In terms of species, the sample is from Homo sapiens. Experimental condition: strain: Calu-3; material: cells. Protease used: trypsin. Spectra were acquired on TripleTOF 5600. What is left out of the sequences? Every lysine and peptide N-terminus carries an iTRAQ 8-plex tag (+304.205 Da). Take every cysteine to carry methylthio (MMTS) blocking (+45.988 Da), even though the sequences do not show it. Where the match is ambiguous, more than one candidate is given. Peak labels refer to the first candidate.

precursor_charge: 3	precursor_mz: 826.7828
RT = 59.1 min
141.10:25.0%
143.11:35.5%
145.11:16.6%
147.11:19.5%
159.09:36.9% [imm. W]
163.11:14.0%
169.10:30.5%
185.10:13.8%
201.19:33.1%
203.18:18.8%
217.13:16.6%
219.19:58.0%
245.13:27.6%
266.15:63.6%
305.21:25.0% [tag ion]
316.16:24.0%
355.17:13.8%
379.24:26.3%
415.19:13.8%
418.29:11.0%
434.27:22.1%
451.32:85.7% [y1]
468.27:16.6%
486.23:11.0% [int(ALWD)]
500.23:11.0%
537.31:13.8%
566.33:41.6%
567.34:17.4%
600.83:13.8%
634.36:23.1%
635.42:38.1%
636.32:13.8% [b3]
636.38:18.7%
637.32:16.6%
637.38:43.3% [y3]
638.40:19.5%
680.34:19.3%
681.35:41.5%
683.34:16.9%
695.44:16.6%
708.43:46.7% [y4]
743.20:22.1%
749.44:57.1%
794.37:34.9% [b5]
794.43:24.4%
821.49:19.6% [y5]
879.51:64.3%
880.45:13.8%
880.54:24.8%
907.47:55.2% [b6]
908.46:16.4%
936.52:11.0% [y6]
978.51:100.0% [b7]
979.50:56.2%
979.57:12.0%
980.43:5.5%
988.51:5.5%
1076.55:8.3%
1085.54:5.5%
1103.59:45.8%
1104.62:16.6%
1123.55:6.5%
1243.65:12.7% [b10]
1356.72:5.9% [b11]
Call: ESDTGLAPPALWDLAADK (confidence 0.99)
Modified residues: only the fixed ones; Elemental formula: C97[13C]14H176N26[15N]2O35; Explained intensity: 30%; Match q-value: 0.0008; From protein: 26S proteasome regulatory subunit 7 (PSMC2, P35998); Precursor neutral mass: 2477.327 Da; Residues whose order the peaks leave open: E1-D3, T4-G5, P8-A10, A16-D17